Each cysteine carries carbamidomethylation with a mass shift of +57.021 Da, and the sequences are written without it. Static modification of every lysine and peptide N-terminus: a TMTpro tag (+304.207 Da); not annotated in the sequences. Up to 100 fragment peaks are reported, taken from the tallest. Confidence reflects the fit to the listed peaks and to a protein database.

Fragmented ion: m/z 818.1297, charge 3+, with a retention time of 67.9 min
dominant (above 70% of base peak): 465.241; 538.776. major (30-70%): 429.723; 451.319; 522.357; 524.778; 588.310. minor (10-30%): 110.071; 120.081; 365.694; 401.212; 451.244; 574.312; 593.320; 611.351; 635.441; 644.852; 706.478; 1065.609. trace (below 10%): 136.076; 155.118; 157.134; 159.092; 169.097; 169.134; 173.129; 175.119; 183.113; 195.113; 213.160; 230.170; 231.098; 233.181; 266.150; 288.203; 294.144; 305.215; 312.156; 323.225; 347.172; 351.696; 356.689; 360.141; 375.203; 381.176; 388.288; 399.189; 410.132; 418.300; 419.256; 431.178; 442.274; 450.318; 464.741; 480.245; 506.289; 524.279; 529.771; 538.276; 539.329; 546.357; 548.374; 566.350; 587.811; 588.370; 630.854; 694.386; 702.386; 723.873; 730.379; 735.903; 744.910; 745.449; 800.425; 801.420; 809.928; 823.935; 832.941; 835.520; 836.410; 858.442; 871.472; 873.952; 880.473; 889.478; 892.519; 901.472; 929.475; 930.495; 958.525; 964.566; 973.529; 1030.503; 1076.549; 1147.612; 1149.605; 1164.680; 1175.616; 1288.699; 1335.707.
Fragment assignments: y1 +K at 451.319 | y2 +A at 522.357 | y3 +I at 635.441 | y4 +A at 706.478 | y5 +E at 835.520 | y6 +E at 964.566 | y7 +T at 1065.609 | y8 +V at 1164.680 | b1 +N at 419.256 | b2 +S at 506.289 | b3 +S at 593.320 | b4 +H at 730.379 | b4^2+ at 365.694 | b5 +A at 801.420 | b5^2+ at 401.212 | b6 +G at 858.442 | b6^2+ at 429.723 | b7 +A at 929.475 | b7^2+ at 465.241 | b8 +F at 1076.549 | b8^2+ at 538.776 | b9 +V at 1175.616 | b9^2+ at 588.310 | b10 +I at 1288.699 | b10^2+ at 644.852 | b11^2+ +V at 694.386 | b12^2+ +T at 744.910 | b14^2+ +EE at 873.952 | b4-18^2+ at 356.689 | b8-18^2+ at 529.771 | b12-18^2+ at 735.903 | b13-18^2+ at 800.425 | a4 at 702.386 | a9 at 1147.612 | VI internal at 213.160 | TE internal at 231.098 | AGAF internal at 347.172 | TEE internal at 360.141 | GAFV internal at 375.203 | TEEA internal at 431.178 | Imm-H at 110.071 | Imm-F at 120.081 | tag ion at 305.215
Call: NSSHAGAFVIVTEEAIAK [99%]
Chemical formula: C97[13C]14H180N24[15N]4O33 | Precursor error: +2.2 ppm | Cleavages seen: 17 of 17 | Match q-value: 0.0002 | From protein: Alanine--tRNA ligase, cytoplasmic (AARS1, P49588) | Position in protein: 730-747 | Observed mass: 2451.367 Da | Residues whose order the peaks leave open: none

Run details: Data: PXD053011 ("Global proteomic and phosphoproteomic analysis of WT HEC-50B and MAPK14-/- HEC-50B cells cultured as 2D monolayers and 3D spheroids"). organism=Homo sapiens. Recorded for this sample: strain: HEC-50B; material: cells; time: 12 days culture; extract: phosphopeptides (Fe-NTA enrichment); mixed conditions: wild type and MAPK14 knockout, 2D monolayer and 3D spheroid; fraction: 1. The sample was digested using trypsin. Instrument used: Orbitrap Exploris 480. Fragmentation used: HCD.